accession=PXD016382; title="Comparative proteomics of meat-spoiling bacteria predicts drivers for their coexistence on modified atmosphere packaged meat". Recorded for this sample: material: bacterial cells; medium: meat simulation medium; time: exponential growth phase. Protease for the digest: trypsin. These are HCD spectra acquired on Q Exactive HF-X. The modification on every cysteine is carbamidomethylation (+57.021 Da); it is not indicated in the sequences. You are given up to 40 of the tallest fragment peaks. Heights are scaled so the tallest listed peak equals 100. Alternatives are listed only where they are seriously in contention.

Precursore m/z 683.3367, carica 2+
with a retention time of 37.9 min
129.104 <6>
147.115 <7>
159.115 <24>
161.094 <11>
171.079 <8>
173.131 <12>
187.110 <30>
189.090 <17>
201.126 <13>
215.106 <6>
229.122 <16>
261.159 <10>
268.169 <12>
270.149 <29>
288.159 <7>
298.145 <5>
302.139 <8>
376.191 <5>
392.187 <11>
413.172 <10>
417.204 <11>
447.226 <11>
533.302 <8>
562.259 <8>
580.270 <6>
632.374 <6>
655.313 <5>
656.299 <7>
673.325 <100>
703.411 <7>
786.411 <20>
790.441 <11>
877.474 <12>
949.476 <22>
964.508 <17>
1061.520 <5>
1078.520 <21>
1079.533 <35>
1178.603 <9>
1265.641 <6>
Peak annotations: 147.115 [y1], 261.159 [y2], 376.191 [y3], 447.226 [y4], 673.325 [y6], 786.411 [y7], 949.476 [y8], 1078.520 [y9], 189.090 [b2], 288.159 [b3], 417.204 [b4], 580.270 [b5], 129.104 [y1-H2O], 655.313 [y6-H2O], 656.299 [y6-NH3], 171.079 [b2-H2O], 270.149 [b3-H2O], 562.259 [b5-H2O], 161.094 [a2], 159.115 [internal SV-CO], 187.110 [internal SV], 201.126 [internal VE-CO], 229.122 [internal VE], 298.145 [internal PEA], 392.187 [internal VEY], 413.172 [internal PEAD]
Sequence: TSVEYIPEADNK (probable, 90%)
Theoretical neutral mass: 1364.6460 Da; Error: +9.4 ppm; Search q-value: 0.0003; Precursor neutral mass: 1364.659 Da; Order not fixed by the main ion series: T1-S2, P7-E8